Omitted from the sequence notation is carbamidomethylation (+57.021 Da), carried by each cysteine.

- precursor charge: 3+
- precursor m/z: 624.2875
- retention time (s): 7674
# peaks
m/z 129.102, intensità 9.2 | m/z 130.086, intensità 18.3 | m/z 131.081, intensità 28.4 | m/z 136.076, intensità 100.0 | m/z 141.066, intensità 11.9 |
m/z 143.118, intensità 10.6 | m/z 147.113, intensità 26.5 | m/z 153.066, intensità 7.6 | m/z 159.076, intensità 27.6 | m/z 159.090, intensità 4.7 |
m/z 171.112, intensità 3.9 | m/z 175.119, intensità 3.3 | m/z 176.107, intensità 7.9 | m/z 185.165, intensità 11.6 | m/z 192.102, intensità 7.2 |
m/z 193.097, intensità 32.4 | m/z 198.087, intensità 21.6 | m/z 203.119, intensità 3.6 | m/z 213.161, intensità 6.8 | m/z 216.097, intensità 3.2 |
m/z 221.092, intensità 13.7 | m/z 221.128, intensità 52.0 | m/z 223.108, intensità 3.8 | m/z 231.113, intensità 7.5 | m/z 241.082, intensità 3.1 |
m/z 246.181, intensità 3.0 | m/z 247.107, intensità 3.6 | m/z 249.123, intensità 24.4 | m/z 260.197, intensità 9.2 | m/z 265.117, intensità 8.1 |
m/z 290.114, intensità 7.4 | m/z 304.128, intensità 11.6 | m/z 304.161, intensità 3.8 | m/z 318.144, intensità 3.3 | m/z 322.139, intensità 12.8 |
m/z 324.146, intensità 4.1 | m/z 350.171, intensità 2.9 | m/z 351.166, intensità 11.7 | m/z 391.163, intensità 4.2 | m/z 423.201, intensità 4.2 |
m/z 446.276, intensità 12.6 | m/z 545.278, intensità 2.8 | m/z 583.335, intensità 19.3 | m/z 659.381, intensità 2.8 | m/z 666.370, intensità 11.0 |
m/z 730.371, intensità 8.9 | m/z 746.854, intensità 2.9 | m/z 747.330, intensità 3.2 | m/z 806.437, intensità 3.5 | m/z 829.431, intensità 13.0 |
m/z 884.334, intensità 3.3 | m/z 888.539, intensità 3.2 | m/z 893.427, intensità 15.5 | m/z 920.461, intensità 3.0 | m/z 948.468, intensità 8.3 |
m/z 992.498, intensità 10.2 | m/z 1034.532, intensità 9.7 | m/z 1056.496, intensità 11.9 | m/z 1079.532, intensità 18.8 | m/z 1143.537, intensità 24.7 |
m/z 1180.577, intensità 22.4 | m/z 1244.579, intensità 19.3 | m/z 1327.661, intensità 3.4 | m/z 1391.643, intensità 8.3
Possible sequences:
1. ASGYTFTSYWM[Oxidation]QWVK | 99%
PTMs: oxidation on M11
Share of listed intensity explained: 73%
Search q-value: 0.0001
Observed mass: 1869.841 Da
Order not shown by the fragments: A1-S2, W10-W13
Marked peaks: imm. Y = 136.076, TF-CO internal = 221.128, GY-CO internal = 193.097, a2 = 131.081, b2 = 159.076, y1 = 147.113, y8 = 1143.537, TF internal = 249.123, y9-CH4SO = 1180.577, b3-H2O = 198.087, y9 = 1244.579, y8-CH4SO = 1079.532, y1-NH3 = 130.086, y6 = 893.427, GY internal = 221.092, y6-CH4SO = 829.431, GYT internal = 322.139, y7 = 1056.496, b2-H2O = 141.066, GYT-H2O internal = 304.128, y7-CH4SO = 992.498, y1-H2O = 129.102, y10 = 1391.643, YT internal = 265.117, TF-H2O internal = 231.113, imm. W = 159.090, YT-H2O internal = 247.107, b3 = 216.097, y2 = 246.181, y11++ = 746.854, TFT internal = 350.171

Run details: Sample from Mus musculus. The sample: material: whole brain lysate immunoprecipitate; treatment: control IgG IP; extract: gel plug in-gel tryptic digest. The digesting enzyme was trypsin. The instrument used was Q Exactive Plus.